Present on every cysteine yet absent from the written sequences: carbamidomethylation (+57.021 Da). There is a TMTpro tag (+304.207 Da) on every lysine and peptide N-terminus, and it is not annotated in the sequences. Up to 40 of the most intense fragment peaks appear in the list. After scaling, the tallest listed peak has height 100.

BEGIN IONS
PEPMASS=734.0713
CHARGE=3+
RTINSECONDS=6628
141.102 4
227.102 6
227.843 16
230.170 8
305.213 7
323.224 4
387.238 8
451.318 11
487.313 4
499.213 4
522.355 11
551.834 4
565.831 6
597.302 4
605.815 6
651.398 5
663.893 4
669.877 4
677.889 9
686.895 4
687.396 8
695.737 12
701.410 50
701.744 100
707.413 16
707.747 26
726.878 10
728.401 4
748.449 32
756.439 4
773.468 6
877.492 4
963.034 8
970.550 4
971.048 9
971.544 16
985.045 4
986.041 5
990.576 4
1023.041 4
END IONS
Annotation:
| m/z | ion |
|---|---|
| 451.32 | y1+ +K |
| 522.36 | y2+ +A |
| 651.40 | y3+ +E |
| 748.45 | y4+ +P |
| 877.49 | y5+ +E |
| 990.58 | y6+ +L |
| 605.82 | b7++ |
| 726.88 | b9++ +LE |
| 773.47 | b4-H3PO4+ |
| 387.24 | b4-H3PO4++ |
| 597.30 | b7-NH3++ |
| 677.89 | b9-H3PO4++ |
| 701.41 | p-H3PO4+++ |
| 305.21 | tag ion |
| 701.74 | p-H3PO4+++ isotope |
Putative peptide: RSRS[Phospho]PLELEPEAK
ID confidence: 90%
Also possible: RS[Phospho]RSPLELEPEAK, 10%
Localization is not certain.
Theoretical neutral mass: 2199.1910 Da; Source protein: DNA damage-binding protein 2 (DDB2, Q92466); Species: Homo sapiens; Residues whose order the peaks leave open: R1-E7

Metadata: Sample from Homo sapiens. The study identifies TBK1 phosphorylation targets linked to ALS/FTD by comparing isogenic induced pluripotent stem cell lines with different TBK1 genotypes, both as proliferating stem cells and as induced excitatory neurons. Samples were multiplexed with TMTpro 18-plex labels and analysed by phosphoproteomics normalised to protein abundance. Sample conditions: method: TMTpro 18-plex, Orbitrap HCD MS2. Digestion enzyme: trypsin. Dissociation method: HCD.